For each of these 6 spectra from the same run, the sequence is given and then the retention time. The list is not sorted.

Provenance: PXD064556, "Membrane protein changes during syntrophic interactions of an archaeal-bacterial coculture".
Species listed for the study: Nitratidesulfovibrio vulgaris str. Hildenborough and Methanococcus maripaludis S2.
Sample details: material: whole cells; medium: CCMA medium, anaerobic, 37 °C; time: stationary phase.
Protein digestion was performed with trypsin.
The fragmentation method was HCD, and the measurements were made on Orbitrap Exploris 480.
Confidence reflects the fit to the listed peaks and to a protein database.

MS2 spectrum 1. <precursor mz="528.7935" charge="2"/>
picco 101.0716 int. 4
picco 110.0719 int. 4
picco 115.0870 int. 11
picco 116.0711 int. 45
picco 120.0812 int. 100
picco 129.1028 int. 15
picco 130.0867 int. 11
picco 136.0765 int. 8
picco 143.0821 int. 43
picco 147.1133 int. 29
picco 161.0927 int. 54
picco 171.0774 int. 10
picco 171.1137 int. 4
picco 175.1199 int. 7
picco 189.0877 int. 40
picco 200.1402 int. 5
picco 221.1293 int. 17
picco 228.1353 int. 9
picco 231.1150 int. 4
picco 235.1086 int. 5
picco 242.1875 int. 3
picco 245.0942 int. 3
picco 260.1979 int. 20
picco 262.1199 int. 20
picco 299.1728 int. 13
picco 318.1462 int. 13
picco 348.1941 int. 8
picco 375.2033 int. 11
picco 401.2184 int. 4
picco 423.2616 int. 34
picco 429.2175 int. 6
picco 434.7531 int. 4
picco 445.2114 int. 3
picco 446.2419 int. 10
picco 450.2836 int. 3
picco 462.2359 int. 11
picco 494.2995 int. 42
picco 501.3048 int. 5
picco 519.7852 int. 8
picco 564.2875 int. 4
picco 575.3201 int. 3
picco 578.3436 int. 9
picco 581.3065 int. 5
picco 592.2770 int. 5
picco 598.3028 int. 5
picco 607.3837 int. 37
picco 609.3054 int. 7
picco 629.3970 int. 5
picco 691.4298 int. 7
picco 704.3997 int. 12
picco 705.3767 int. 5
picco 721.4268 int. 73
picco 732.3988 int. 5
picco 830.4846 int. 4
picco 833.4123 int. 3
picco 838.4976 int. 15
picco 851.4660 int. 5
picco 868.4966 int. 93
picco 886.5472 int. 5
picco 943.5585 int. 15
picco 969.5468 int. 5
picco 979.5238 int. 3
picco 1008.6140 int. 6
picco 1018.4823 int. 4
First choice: STFNLAYLK
Estimated probability: 0.99
Not ruled out: none
Labelled peaks:
| m/z | ion |
|---|---|
| 147.1133 | y(1) |
| 260.1979 | y(2) |
| 423.2616 | y(3) |
| 494.2995 | y(4) |
| 607.3837 | y(5) |
| 721.4268 | y(6) |
| 868.4966 | y(7) |
| 434.7531 | y(7)²⁺ |
| 969.5468 | y(8) |
| 189.0877 | b(2) |
| 129.1028 | y(1)-H2O |
| 130.0867 | y(1)-NH3 |
| 242.1875 | y(2)-H2O |
| 704.3997 | y(6)-NH3 |
| 851.4660 | y(7)-NH3 |
| 171.0774 | b(2)-H2O |
| 318.1462 | b(3)-H2O |
| 161.0927 | a(2) |
| 519.7852 | precursor-H2O²⁺ |
| 200.1402 | int(NL-CO) |
| 228.1353 | int(NL) |
| 235.1086 | int(AY) |
| 262.1199 | int(FN) |
| 299.1728 | int(NLA) |
| 348.1941 | int(LAY) |
| 375.2033 | int(FNL) |
| 446.2419 | int(FNLA) |
| 462.2359 | int(NLAY) |
| 120.0812 | imm F |
| 136.0765 | imm Y |
Elution time: 30.5 minutes

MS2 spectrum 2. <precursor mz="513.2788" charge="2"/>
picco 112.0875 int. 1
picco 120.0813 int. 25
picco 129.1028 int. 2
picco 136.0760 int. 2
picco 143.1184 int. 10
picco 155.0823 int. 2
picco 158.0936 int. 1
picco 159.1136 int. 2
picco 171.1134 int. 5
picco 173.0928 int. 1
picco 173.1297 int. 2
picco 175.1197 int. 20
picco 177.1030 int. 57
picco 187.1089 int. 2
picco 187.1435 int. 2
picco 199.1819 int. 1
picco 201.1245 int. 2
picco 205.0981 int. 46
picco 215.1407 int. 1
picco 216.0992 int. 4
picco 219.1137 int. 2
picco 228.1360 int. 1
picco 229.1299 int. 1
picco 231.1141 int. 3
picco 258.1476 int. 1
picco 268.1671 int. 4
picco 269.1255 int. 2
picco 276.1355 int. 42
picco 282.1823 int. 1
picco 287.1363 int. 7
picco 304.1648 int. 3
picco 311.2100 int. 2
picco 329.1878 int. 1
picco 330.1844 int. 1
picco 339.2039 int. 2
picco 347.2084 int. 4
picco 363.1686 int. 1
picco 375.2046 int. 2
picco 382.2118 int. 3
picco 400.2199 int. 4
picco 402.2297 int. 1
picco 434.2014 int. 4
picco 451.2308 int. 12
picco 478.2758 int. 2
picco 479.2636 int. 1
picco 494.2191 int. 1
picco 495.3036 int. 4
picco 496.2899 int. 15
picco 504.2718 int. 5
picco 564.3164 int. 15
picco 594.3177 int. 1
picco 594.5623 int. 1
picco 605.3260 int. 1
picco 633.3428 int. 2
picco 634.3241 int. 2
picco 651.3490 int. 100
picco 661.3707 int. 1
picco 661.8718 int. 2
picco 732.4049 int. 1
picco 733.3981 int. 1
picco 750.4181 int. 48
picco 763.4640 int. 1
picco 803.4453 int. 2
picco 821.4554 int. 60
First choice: GFAVSLFER
Estimated probability: 0.99
Not ruled out: none
Labelled peaks:
| m/z | ion |
|---|---|
| 175.1197 | y(1) |
| 304.1648 | y(2) |
| 451.2308 | y(3) |
| 564.3164 | y(4) |
| 651.3490 | y(5) |
| 750.4181 | y(6) |
| 821.4554 | y(7) |
| 205.0981 | b(2) |
| 276.1355 | b(3) |
| 375.2046 | b(4) |
| 158.0936 | y(1)-NH3 |
| 287.1363 | y(2)-NH3 |
| 434.2014 | y(3)-NH3 |
| 633.3428 | y(5)-H2O |
| 634.3241 | y(5)-NH3 |
| 732.4049 | y(6)-H2O |
| 733.3981 | y(6)-NH3 |
| 803.4453 | y(7)-H2O |
| 402.2297 | y(7)-H2O²⁺ |
| 177.1030 | a(2) |
| 347.2084 | a(4) |
| 504.2718 | precursor-H2O²⁺ |
| 143.1184 | int(AV-CO) |
| 159.1136 | int(VS-CO) |
| 171.1134 | int(AV) |
| 173.1297 | int(SL-CO) |
| 187.1089 | int(VS) |
| 201.1245 | int(SL) |
| 219.1137 | int(FA) |
| 258.1476 | int(AVS) |
| 112.0875 | imm R-NH3 |
| 120.0813 | imm F |
Elution time: 33.9 minutes

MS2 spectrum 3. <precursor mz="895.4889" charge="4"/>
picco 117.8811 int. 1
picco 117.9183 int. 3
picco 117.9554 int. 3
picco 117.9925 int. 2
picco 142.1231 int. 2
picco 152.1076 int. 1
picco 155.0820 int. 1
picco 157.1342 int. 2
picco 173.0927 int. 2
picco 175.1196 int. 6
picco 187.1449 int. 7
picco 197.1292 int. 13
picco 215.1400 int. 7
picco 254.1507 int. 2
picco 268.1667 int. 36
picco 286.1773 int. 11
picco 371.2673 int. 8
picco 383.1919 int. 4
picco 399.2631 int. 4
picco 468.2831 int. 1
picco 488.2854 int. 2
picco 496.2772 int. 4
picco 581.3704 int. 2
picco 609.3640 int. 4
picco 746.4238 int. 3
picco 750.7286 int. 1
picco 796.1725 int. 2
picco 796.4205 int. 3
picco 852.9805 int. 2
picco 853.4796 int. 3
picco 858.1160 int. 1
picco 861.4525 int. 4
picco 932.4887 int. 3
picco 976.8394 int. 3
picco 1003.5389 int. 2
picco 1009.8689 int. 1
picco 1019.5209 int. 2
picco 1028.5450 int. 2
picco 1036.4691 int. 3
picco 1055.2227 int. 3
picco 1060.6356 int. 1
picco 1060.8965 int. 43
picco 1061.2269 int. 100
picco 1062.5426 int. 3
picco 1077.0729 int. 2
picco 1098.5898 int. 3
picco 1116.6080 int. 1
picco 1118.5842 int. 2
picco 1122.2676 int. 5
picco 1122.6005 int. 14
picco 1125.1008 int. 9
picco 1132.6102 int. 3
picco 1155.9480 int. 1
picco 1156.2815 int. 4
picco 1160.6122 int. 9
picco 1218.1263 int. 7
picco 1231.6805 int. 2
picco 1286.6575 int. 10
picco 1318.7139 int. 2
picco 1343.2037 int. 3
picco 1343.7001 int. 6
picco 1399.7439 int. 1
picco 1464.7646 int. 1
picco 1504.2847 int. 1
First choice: LTALPGVELLHDAPFGNEFAVRLPVSAFEVVDR
Estimated probability: 0.99
Not ruled out: none
Labelled peaks:
| m/z | ion |
|---|---|
| 175.1196 | y(1) |
| 488.2854 | y(4) |
| 1118.5842 | y(10) |
| 1231.6805 | y(11) |
| 852.9805 | y(15)²⁺ |
| 1125.1008 | y(20)²⁺ |
| 1160.6122 | y(21)²⁺ |
| 1218.1263 | y(22)²⁺ |
| 1286.6575 | y(23)²⁺ |
| 858.1160 | y(23)³⁺ |
| 1343.2037 | y(24)²⁺ |
| 1399.7439 | y(25)²⁺ |
| 1028.5450 | y(28)³⁺ |
| 1060.8965 | y(29)³⁺ |
| 1098.5898 | y(30)³⁺ |
| 1122.2676 | y(31)³⁺ |
| 1155.9480 | y(32)³⁺ |
| 215.1400 | b(2) |
| 286.1773 | b(3) |
| 399.2631 | b(4) |
| 853.4796 | b(24)³⁺ |
| 1003.5389 | y(9)-H2O |
| 197.1292 | b(2)-H2O |
| 268.1667 | b(3)-H2O |
| 187.1449 | a(2) |
| 371.2673 | a(4) |
| 155.0820 | int(PG) |
| 173.0927 | int(TA) |
| 254.1507 | int(PGV) |
| 383.1919 | int(PGVE) |
| 496.2772 | int(PGVEL) |
| 609.3640 | int(PGVELL) |
| 1061.2269 | y(29)³⁺ iso1 |
| 1122.6005 | y(31)³⁺ iso1 |
| 1156.2815 | y(32)³⁺ iso1 |
| 1343.7001 | y(24)²⁺ iso1 |
Elution time: 49.6 minutes

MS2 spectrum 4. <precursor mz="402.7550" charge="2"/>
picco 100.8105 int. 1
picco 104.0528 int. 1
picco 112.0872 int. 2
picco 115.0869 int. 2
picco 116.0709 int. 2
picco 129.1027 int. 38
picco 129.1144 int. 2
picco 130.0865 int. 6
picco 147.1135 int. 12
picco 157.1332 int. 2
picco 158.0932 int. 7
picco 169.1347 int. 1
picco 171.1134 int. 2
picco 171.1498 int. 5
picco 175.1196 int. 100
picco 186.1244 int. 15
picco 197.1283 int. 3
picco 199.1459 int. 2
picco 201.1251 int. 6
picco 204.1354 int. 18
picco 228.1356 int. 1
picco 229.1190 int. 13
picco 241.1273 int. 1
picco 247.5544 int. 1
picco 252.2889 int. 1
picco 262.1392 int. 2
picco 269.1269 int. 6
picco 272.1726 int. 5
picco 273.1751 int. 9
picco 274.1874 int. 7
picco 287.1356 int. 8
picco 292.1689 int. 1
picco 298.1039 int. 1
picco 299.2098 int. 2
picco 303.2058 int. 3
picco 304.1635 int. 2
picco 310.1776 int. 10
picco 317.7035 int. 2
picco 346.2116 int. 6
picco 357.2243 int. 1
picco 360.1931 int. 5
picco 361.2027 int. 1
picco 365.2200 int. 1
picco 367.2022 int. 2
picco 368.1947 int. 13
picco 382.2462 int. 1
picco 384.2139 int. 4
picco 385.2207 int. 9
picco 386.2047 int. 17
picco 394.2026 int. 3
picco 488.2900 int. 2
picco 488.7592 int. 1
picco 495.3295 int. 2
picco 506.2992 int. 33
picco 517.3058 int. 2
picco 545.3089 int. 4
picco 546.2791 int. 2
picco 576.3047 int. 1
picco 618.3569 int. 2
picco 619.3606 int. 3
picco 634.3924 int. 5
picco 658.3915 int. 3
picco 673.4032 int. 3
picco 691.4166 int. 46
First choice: IGKPVYK
Estimated probability: 0.99
Not ruled out: none
Labelled peaks:
| m/z | ion |
|---|---|
| 147.1135 | y(1) |
| 310.1776 | y(2) |
| 506.2992 | y(4) |
| 634.3924 | y(5) |
| 317.7035 | y(5)²⁺ |
| 691.4166 | y(6) |
| 346.2116 | y(6)²⁺ |
| 171.1134 | b(2) |
| 299.2098 | b(3) |
| 495.3295 | b(5) |
| 658.3915 | b(6) |
| 129.1027 | y(1)-H2O |
| 130.0865 | y(1)-NH3 |
| 292.1689 | y(2)-H2O |
| 488.2900 | y(4)-H2O |
| 360.1931 | int(PVY) |
| 382.2462 | int(GKPV) |
Elution time: 8.2 minutes

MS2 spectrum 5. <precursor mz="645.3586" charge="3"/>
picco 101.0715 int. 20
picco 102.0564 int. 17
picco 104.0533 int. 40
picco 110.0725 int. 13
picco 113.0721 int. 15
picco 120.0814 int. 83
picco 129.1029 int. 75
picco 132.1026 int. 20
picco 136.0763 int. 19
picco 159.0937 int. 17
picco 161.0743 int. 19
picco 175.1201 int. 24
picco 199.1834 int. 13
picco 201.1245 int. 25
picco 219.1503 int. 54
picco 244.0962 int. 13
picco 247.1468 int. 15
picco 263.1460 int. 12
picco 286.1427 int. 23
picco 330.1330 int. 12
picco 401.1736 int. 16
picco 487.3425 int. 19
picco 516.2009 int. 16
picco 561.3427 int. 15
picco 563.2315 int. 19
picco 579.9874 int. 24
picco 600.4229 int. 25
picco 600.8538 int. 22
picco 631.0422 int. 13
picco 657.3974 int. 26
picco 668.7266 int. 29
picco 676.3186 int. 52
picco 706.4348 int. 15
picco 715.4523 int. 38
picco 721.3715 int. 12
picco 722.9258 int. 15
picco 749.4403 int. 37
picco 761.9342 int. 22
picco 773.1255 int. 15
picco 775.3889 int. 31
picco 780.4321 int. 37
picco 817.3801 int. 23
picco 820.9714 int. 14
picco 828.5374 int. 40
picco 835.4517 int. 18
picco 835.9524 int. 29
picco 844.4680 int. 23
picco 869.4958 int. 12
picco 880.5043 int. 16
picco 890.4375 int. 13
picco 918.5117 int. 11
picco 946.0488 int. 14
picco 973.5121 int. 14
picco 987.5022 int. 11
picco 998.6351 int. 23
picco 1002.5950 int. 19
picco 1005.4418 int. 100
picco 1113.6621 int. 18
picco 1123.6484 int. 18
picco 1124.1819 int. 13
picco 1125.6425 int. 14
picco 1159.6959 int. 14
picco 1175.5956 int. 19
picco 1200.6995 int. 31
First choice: VFQDMLSDGILDIAIRK
Estimated probability: 0.99
Not ruled out: none
Labelled peaks:
| m/z | ion |
|---|---|
| 487.3425 | y(4) |
| 600.4229 | y(5) |
| 715.4523 | y(6) |
| 828.5374 | y(7) |
| 998.6351 | y(9) |
| 1113.6621 | y(10) |
| 1200.6995 | y(11) |
| 600.8538 | y(11)²⁺ |
| 657.3974 | y(12)²⁺ |
| 722.9258 | y(13)²⁺ |
| 780.4321 | y(14)²⁺ |
| 844.4680 | y(15)²⁺ |
| 247.1468 | b(2) |
| 129.1029 | y(1)-H2O |
| 835.4517 | y(15)-H2O²⁺ |
| 835.9524 | y(15)-NH3²⁺ |
| 219.1503 | a(2) |
| 286.1427 | int(DGI) |
| 101.0715 | imm Q |
| 104.0533 | imm M |
| 120.0814 | imm F |
Elution time: 42.2 minutes

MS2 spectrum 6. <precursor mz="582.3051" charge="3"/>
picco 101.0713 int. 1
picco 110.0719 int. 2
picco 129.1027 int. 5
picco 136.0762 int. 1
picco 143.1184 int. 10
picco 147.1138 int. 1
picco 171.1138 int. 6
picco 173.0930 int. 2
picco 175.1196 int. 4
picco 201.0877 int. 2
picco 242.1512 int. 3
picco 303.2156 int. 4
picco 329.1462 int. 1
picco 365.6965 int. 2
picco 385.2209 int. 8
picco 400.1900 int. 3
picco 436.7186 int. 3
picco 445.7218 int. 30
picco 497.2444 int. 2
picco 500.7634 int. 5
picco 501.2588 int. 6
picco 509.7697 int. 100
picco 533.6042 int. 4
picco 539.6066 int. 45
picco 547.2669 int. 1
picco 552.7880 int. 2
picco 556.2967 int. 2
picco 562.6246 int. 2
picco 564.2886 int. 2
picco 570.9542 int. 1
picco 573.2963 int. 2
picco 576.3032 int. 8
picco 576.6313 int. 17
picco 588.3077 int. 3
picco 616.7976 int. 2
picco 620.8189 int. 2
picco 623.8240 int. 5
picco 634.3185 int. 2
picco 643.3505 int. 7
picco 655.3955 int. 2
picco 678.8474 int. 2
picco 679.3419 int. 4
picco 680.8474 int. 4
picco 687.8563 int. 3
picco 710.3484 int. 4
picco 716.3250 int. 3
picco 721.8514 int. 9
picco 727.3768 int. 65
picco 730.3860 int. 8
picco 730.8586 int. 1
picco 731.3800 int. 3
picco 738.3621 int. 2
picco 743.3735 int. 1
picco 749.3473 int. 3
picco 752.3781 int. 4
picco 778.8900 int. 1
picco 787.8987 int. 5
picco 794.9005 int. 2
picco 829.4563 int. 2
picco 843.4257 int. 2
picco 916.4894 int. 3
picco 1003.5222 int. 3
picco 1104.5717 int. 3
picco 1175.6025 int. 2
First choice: GLAEQAATSSVSPENRK
Estimated probability: 0.99
Not ruled out: none
Labelled peaks:
| m/z | ion |
|---|---|
| 147.1138 | y(1) |
| 303.2156 | y(2) |
| 643.3505 | y(5) |
| 730.3860 | y(6) |
| 365.6965 | y(6)²⁺ |
| 829.4563 | y(7) |
| 916.4894 | y(8) |
| 1003.5222 | y(9) |
| 1104.5717 | y(10) |
| 552.7880 | y(10)²⁺ |
| 1175.6025 | y(11) |
| 588.3077 | y(11)²⁺ |
| 623.8240 | y(12)²⁺ |
| 687.8563 | y(13)²⁺ |
| 752.3781 | y(14)²⁺ |
| 787.8987 | y(15)²⁺ |
| 171.1138 | b(2) |
| 242.1512 | b(3) |
| 129.1027 | y(1)-H2O |
| 678.8474 | y(13)-H2O²⁺ |
| 679.3419 | y(13)-NH3²⁺ |
| 743.3735 | y(14)-H2O²⁺ |
| 778.8900 | y(15)-H2O²⁺ |
| 143.1184 | a(2) |
| 576.3032 | precursor-H2O³⁺ |
| 576.6313 | precursor-NH3³⁺ |
| 329.1462 | int(AEQ) |
| 101.0713 | imm Q |
Elution time: 13.1 minutes